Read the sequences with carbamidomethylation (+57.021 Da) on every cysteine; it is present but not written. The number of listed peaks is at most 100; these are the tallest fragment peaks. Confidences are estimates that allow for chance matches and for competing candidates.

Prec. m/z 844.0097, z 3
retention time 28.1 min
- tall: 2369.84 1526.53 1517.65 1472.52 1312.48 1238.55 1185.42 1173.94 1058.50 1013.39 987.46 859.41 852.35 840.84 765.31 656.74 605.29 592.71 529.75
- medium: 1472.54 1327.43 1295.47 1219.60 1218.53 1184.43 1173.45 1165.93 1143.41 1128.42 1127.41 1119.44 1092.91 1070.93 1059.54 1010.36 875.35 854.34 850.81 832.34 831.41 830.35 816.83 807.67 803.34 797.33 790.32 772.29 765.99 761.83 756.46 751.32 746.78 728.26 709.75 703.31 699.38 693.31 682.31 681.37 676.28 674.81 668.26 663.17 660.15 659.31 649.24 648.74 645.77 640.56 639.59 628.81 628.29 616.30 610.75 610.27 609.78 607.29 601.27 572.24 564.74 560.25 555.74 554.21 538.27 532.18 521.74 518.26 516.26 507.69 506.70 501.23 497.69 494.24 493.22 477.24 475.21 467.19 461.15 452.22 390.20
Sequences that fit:
- ALYTHLCQACQGDCSCSQNEK, probability 99%
Elemental formula: C99H156N32O38S4; Calculated monoisotopic mass: 2529.0141 Da; Precursor error: -2.7 ppm; Matched intensity: 50%; Bond coverage: 14 of 20; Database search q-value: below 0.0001; Precursor neutral mass: 2529.007 Da
Peak annotations:
ion	m/z
y3	390.20
y4	518.26
y5	605.29
y6	765.31
y7	852.35
y8^2+	506.70
y9	1127.41
y10	1184.43
y10^2+	592.71
y11	1312.48
y11^2+	656.74
y12	1472.52
y13^2+	772.29
y19^2+	1173.45
b6	699.38
b7	859.41
b8	987.46
b8^2+	494.24
b9	1058.50
b9^2+	529.75
b10	1218.53
b10^2+	609.78
b18^2+	1070.93
y4-NH3	501.23
y8-H2O^2+	497.69
y11-NH3	1295.47
y12-NH3^2+	728.26
y13-NH3	1526.53
b6-H2O	681.37
b12-H2O^2+	693.31
b13-NH3^2+	751.32
b19-NH3^2+	1119.44
a7	831.41
internal-CQGD	461.15
y9 M+1	1128.42

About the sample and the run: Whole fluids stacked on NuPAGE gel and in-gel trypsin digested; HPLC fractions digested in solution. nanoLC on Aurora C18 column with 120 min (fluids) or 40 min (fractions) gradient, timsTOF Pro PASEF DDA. Enzymatic digestion was performed using trypsin. These spectra were measured on timsTOF Pro.